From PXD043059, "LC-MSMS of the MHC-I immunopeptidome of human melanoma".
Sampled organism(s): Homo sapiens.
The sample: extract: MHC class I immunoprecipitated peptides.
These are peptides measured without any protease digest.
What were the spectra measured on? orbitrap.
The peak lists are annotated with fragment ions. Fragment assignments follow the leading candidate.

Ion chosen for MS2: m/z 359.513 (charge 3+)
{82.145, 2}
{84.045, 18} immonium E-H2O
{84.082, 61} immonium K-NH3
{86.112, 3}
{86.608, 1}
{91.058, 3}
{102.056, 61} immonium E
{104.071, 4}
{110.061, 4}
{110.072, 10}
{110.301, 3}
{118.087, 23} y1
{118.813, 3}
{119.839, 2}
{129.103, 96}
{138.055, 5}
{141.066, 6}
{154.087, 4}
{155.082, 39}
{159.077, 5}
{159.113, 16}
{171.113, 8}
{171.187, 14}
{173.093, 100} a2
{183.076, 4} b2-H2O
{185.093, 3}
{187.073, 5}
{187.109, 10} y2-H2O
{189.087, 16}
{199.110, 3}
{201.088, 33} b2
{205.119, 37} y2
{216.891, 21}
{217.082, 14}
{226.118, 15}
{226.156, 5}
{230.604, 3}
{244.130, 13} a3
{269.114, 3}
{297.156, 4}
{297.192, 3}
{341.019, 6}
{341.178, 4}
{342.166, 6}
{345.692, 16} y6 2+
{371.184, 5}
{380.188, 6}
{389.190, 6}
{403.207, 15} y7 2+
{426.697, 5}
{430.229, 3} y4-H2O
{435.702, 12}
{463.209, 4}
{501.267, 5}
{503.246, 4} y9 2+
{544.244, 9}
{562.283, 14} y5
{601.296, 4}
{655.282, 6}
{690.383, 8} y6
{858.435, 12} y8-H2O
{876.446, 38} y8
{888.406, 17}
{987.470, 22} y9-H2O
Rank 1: AEADKNDKSV [confident, 99%]
Mods: none
Chemical formula: C43H73N13O19
Monoisotopic mass: 1075.5146 Da
Cleavages seen: 7 of 9
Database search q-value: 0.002
Source protein: Heat shock protein HSP 90-alpha (HSP90AA1, P07900)
Residues the ladder does not order: N6-K8